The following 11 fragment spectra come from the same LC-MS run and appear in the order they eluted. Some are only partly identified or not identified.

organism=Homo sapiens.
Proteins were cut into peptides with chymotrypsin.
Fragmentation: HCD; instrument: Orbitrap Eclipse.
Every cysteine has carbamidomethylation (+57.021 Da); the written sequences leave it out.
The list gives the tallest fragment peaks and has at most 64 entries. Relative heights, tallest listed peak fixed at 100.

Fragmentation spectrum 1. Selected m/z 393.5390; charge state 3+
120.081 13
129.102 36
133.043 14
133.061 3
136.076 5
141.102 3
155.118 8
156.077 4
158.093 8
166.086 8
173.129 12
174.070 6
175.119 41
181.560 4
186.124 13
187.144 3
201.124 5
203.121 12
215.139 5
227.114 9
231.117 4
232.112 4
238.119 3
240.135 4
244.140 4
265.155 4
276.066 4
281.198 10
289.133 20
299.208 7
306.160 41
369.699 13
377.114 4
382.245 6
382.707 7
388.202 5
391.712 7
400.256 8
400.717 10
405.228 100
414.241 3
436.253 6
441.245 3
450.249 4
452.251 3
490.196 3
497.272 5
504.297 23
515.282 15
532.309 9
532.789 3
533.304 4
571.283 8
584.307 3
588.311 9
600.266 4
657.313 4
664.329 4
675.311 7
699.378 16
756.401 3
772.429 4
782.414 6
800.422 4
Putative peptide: GKLTDCVVMR, almost certain, 99%
Molecular formula: C48H87N15O15S2; Calculated monoisotopic mass: 1177.5947 Da; Share of listed intensity explained: 58%; Precursor neutral mass: 1177.595 Da
Peaks accounted for: 405.228: y3, 306.160: y2, 175.119: y1, 504.297: y4, 289.133: y2-NH3, 515.282: b5, 133.043: immonium C(cam), 186.124: b2, 203.121: internal-VM-CO, 281.198: b3-H2O, 400.256: b4, 158.093: y1-NH3, 675.311: b6, 299.208: b3, 382.245: b4-H2O, 215.139: internal-LT, 388.202: y3-NH3, 497.272: b5-H2O, 244.140: y4-NH3++, 664.329: y5, 231.117: internal-VM, 377.114: internal-TDC, 276.066: internal-DC, 187.144: internal-LT-CO, 141.102: b3-H2O++, 490.196: internal-LTDC

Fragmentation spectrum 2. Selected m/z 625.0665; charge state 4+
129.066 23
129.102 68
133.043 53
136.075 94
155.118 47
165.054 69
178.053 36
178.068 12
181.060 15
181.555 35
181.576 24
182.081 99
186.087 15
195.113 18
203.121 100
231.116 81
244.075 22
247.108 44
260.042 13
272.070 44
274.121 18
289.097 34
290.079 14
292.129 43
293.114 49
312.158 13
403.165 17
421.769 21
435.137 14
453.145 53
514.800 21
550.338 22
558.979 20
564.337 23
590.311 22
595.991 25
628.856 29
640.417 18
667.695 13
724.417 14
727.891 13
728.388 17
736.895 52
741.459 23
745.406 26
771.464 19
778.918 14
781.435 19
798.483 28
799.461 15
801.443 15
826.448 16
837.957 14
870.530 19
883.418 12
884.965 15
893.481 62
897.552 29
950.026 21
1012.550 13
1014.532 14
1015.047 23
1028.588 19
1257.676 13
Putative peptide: VMVKKGQVTGVETDKGQIECQY, almost certain, 99%
Molecular formula: C106H177N29O36S2; Calculated monoisotopic mass: 2496.2352 Da; Share of listed intensity explained: 55%; Precursor neutral mass: 2496.237 Da
Peaks accounted for: 203.121: a2, 182.081: y1, 136.075: immonium Y, 231.116: b2, 893.481: b17++, 453.145: y3-NH3, 133.043: immonium C(cam), 736.895: b14++, 293.114: y2-NH3, 272.070: internal-EC-H2O, 292.129: y2-H2O, 289.097: internal-CQ, 628.856: b12++, 595.991: b17+++, 564.337: b11++, 514.800: b10++, 950.026: b18++, 870.530: b8, 1028.588: b10, 771.464: b7, 728.388: b14-NH3++, 403.165: internal-IEC, 186.087: internal-GQ, 884.965: b17-NH3++, 290.079: internal-EC, 1014.532: b19++, 727.891: b14-H2O++

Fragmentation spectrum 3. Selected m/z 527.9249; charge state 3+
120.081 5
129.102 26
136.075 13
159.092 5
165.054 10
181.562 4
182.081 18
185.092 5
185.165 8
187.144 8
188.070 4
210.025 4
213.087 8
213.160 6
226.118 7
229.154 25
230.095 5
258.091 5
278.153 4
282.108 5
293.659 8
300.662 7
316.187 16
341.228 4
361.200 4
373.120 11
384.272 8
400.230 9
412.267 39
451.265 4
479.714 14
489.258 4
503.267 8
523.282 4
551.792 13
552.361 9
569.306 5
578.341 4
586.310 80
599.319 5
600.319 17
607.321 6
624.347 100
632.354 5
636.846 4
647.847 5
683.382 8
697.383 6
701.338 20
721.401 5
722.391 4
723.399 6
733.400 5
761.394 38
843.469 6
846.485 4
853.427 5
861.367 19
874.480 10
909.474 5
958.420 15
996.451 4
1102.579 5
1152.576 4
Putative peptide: RLAAPDPCDPQRW, almost certain, 99%
Molecular formula: C68H104N22O20S; Calculated monoisotopic mass: 1580.7518 Da; Share of listed intensity explained: 51%; Precursor neutral mass: 1580.753 Da
Peaks accounted for: 624.347: b6, 586.310: y4, 412.267: b4, 701.338: y5, 861.367: y6, 958.420: y7, 479.714: y7++, 373.120: internal-DPC, 384.272: a4, 213.087: internal-PD, 293.659: y4++, 226.118: internal-PQ, 607.321: b6-NH3, 230.095: internal-PC-CO, 185.092: internal-PD-CO, 721.401: b7, 159.092: immonium W, 258.091: internal-PC, 361.200: y2, 341.228: b3, 996.451: b9, 489.258: y3

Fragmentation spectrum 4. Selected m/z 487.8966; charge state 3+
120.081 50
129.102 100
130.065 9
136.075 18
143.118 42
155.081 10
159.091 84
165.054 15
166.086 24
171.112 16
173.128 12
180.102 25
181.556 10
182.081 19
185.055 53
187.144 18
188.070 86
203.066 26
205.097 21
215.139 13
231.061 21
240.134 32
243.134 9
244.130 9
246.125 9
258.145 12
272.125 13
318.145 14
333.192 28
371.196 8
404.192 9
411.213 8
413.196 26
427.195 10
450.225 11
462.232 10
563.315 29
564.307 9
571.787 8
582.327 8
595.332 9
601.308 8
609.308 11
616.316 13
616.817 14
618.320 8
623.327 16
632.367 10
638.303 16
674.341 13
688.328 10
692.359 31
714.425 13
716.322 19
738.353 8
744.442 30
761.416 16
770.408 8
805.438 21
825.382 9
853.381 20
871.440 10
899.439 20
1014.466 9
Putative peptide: DDSLREHFEKW, almost certain, 98%
Molecular formula: C65H92N18O21; Calculated monoisotopic mass: 1460.6684 Da; Share of listed intensity explained: 28%; Precursor neutral mass: 1460.668 Da
Peaks accounted for: 159.091: immonium W, 120.081: immonium F, 333.192: y2, 203.066: a2, 205.097: y1, 231.061: b2, 853.381: b7, 716.322: b6, 616.817: y9++ isotope, 616.316: y9++, 609.308: y4, 462.232: y3, 688.328: a6, 427.195: b7++, 825.382: a7, 411.213: y9+++

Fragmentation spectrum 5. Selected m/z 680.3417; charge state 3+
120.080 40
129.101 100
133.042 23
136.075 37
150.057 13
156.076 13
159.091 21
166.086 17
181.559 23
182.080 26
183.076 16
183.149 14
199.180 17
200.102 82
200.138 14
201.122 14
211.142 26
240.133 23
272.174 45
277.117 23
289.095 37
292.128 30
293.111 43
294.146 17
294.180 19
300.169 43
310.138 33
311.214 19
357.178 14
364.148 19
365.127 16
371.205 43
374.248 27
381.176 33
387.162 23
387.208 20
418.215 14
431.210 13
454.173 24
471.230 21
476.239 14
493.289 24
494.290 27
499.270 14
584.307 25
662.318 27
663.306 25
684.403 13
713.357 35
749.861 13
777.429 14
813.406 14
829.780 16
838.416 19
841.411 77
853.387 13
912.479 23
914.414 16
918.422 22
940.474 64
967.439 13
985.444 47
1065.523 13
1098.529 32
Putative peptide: DRAQIEQVIANCEHKNL with an M+1 precursor, highly likely, 90%
Molecular formula: C84H140N28O29S; Calculated monoisotopic mass: 2037.0062 Da; Share of listed intensity explained: 23%; Precursor neutral mass: 2038.003 Da (M+1 peak)
Peaks accounted for: 841.411: b7, 940.474: b8, 985.444: y8, 713.357: b6, 1098.529: y9, 584.307: b5, 912.479: a8, 133.042: immonium C(cam), 471.230: b4, 914.414: y7, 357.178: b6++, 967.439: y8-H2O

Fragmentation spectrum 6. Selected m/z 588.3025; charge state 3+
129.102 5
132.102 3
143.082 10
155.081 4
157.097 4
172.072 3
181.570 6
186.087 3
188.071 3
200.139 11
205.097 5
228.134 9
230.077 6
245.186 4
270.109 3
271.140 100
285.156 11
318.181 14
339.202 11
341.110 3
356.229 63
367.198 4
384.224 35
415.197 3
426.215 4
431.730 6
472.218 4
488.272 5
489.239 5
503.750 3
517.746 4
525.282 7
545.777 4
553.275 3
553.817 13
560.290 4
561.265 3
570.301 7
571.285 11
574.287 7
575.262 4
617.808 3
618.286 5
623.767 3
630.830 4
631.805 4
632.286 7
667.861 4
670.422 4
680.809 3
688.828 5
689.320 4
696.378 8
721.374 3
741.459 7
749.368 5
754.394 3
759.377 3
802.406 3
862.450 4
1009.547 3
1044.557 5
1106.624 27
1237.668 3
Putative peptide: AANDGPMPQTREHLLL, highly likely, 90%
Molecular formula: C75H123N23O24S; Calculated monoisotopic mass: 1761.8832 Da; Share of listed intensity explained: 15%; Precursor neutral mass: 1761.886 Da
Peaks accounted for: 1106.624: y9, 553.817: y9++, 143.082: b2, 696.378: y12++, 667.861: y11++, 245.186: y2, 802.406: y14-NH3++, 561.265: b11-H2O++, 1237.668: y10, 132.102: y1

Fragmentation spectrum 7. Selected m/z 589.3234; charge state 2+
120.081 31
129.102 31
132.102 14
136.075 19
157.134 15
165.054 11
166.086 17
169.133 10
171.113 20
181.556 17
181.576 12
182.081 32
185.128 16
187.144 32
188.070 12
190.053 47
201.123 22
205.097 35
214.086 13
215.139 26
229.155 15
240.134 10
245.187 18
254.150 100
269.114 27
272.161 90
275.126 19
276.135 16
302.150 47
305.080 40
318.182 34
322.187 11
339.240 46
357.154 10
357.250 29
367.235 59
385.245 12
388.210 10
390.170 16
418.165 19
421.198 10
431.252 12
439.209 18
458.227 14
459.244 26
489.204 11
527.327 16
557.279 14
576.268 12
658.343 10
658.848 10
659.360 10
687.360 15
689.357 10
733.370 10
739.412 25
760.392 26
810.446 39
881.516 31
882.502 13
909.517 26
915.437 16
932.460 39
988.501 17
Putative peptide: TKNNQFQALL with an M+1 precursor, about even, 45%
Precursor neutral mass: 1176.632 Da (M+1 peak)
Peaks accounted for: 932.460: b8, 120.081: immonium F, 245.187: y2, 915.437: b8-NH3, 132.102: y1, 458.227: b4, 733.370: b6

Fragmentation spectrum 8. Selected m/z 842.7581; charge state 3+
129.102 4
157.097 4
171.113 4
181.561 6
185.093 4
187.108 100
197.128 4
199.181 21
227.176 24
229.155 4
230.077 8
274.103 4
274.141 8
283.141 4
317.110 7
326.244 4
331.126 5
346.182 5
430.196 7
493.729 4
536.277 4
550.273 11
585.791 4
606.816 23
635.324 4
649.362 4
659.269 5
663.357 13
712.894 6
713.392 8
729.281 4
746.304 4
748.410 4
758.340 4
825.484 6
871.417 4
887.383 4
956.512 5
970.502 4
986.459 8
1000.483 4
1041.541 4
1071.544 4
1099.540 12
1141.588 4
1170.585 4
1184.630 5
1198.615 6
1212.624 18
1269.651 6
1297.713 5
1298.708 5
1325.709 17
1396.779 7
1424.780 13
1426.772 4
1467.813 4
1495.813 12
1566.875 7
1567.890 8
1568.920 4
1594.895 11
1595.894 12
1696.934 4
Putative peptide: IIVEGCQRQGAIVAVTGDGVNDSPA, highly likely, 90%
Molecular formula: C105H176N32O38S; Calculated monoisotopic mass: 2525.2544 Da; Share of listed intensity explained: 69%; Precursor neutral mass: 2525.252 Da
Peaks accounted for: 187.108: y2, 227.176: b2, 606.816: b11++, 199.181: a2, 1212.624: b11, 1325.709: b12, 663.357: b12++, 1424.780: b13, 1495.813: b14, 1595.894: b15 isotope, 1594.895: b15, 274.141: y3, 230.077: internal-ND, 713.392: b13++ isotope, 317.110: internal-NDS, 1396.779: a13, 712.894: b13++, 1298.708: a12 isotope, 956.512: b8, 1184.630: a11, 1297.713: a12, 331.126: internal-TGDG, 326.244: b3, 1170.585: b23++, 129.102: internal-GV-CO, 1467.813: a14, 171.113: internal-VA, 274.103: internal-TGD, 157.097: internal-GV, 748.410: b14++, 185.093: internal-SP, 1141.588: b10

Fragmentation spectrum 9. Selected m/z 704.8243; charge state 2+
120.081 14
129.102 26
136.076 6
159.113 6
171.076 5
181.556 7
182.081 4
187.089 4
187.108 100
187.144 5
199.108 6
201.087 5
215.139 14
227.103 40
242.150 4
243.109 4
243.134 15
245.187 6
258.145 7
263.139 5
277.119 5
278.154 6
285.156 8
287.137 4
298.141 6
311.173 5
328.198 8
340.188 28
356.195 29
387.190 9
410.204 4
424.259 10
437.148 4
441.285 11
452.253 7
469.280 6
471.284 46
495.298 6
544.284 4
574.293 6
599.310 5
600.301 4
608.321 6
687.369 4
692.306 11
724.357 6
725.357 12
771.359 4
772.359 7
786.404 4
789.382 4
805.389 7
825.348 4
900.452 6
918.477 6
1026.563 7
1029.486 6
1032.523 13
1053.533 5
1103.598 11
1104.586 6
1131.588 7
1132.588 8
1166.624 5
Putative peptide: SVAEITNACFEPA, about even, 40%
Precursor neutral mass: 1407.634 Da
Peaks accounted for: 187.108: b2, 120.081: immonium F, 387.190: b4, 258.145: b3, 159.113: a2, 298.141: y3-H2O, 786.404: b8, 437.148: internal-CFE, 287.137: internal-TNA

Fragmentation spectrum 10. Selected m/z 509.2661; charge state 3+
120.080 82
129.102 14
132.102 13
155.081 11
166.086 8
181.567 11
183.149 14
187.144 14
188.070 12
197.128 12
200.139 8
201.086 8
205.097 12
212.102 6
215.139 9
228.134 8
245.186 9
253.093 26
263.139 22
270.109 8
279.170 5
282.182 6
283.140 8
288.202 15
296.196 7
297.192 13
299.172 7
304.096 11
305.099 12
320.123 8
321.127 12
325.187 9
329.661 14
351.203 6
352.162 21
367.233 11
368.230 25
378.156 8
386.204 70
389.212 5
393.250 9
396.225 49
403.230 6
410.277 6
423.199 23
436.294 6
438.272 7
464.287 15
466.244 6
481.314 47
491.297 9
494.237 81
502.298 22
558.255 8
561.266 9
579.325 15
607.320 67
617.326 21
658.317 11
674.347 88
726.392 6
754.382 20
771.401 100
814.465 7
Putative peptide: DHVAALFPGDVDRL with an M+1 precursor, almost certain, 99%
Molecular formula: C68H105N19O21; Calculated monoisotopic mass: 1523.7732 Da; Share of listed intensity explained: 58%; Precursor neutral mass: 1524.776 Da (M+1 peak)
Peaks accounted for: 771.401: y7, 674.347: y6, 120.080: immonium F, 494.237: b5, 386.204: y7++, 607.320: b6, 253.093: b2, 423.199: b4, 502.298: y4, 617.326: y5, 352.162: b3, 754.382: b7, 288.202: y2, 579.325: a6, 132.102: y1, 155.081: internal-PG, 270.109: internal-PGD, 726.392: a7, 466.244: a5, 403.230: y3, 212.102: b4++

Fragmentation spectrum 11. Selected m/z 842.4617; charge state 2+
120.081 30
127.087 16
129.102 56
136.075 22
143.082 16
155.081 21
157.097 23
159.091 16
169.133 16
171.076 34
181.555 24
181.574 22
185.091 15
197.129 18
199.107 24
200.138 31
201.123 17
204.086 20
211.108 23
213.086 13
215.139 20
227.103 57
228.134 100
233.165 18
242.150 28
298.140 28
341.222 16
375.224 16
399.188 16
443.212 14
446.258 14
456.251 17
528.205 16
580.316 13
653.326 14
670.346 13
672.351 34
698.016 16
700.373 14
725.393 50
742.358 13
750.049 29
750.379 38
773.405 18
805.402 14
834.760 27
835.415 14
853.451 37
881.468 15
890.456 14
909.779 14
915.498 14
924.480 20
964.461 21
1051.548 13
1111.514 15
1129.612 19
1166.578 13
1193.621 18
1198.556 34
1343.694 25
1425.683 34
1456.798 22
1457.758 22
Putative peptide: VQIDVDVSKPDLTAAL, highly likely, 85%
Molecular formula: C74H126N18O26; Calculated monoisotopic mass: 1682.9091 Da; Share of listed intensity explained: 24%; Precursor neutral mass: 1682.909 Da
Peaks accounted for: 228.134: b2, 672.351: y13++, 200.138: a2, 1343.694: y13, 211.108: b2-NH3, 1456.798: y14, 1129.612: y11, 456.251: b4, 375.224: y4, 341.222: b3, 443.212: internal-IDVD, 915.498: y9, 653.326: b6-NH3, 670.346: b6